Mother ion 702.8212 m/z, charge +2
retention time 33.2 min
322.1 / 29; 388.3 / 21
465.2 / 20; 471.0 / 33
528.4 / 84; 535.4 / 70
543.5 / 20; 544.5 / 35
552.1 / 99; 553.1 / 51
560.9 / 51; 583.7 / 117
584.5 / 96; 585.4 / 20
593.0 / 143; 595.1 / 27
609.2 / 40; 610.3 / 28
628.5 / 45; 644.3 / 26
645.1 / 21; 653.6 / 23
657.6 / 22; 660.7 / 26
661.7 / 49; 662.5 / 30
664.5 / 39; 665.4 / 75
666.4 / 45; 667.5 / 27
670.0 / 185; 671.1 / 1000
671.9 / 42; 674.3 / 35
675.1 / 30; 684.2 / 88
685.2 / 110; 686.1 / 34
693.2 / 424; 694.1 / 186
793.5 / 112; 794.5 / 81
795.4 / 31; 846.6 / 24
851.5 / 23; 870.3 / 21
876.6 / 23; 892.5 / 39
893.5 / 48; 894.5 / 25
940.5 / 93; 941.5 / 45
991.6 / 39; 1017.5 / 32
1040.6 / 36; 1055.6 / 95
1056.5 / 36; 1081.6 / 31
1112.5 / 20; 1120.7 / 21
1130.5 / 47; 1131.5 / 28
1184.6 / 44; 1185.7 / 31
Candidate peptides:
#1 GYEDM(+15.99)EEFLKK	0.99
Modified residues: oxidation on M5 | Bonds covered: 9 of 10 | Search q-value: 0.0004 | Neutral mass: 1403.628 Da | Stretches of unproven order: none
Peak labels: 593.0 [y9++] | 793.5 [y6] | 1055.6 [y8] | 940.5 [y7] | 528.4 [y8++] | 535.4 [y4] | 1130.5 [b9] | 941.5 [y7 M+1] | 1184.6 [y9] | 664.5 [y5] | 1056.5 [y8 M+1] | 674.3 [y10++] | 1185.7 [y9 M+1] | 322.1 [a3] | 1131.5 [b9 M+1] | 388.3 [y3] | 870.3 [b7] | 1112.5 [b9-H2O] | 465.2 [b4]

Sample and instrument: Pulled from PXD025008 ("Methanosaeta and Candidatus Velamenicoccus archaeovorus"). The sample: run type: fraction series; organism: Methanosaeta and Candidatus Velamenicoccus archaeovorus (enrichment culture); material: cells; medium: methanogenic medium with limonene as carbon source; fraction: gel slice 10. Digestion of the proteins employed trypsin. Instrument = LTQ Orbitrap Velos; fragmentation = CID. MS2 resolution: low (0.5 m/z tolerance).